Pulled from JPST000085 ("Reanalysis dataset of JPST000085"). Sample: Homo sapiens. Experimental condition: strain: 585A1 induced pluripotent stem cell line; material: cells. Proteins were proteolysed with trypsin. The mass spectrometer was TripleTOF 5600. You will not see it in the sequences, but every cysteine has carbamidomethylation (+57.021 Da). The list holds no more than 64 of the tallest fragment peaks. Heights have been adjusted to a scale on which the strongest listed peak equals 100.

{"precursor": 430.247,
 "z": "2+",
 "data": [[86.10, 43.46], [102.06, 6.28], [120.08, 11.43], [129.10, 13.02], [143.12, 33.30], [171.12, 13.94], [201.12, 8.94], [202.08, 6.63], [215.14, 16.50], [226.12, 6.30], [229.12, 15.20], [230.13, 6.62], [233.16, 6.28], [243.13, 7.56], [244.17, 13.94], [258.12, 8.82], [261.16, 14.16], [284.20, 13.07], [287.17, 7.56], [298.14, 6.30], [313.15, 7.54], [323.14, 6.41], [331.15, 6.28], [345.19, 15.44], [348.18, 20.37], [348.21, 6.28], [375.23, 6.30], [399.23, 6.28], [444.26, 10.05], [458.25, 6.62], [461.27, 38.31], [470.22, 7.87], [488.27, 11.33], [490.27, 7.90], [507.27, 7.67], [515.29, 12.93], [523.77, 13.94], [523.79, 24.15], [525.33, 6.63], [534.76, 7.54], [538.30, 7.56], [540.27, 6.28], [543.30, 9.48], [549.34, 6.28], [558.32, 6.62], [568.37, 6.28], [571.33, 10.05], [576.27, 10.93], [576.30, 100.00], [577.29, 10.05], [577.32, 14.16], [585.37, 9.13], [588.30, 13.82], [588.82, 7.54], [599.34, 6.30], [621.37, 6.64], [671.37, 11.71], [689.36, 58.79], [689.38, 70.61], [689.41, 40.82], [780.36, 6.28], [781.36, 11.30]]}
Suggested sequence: GLIDLSNK
ID confidence: 0.99
Mods: none; Chemical formula: C37H66N10O13; Theoretical neutral mass: 858.4811 Da; Explained intensity: 38%; Bond coverage: 5 of 7; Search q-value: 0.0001; Source protein: Protein ELYS (AHCTF1, Q8WYP5)
Assigned peaks:
ion	m/z
y1-H2O+	129.10
a2+	143.12
b2+	171.12
y2+	261.16
b3+	284.20
y6++	345.19
y3+	348.18
y4+	461.27
y5+	576.30
b6+	599.34
y6-H2O+	671.37
y6+	689.38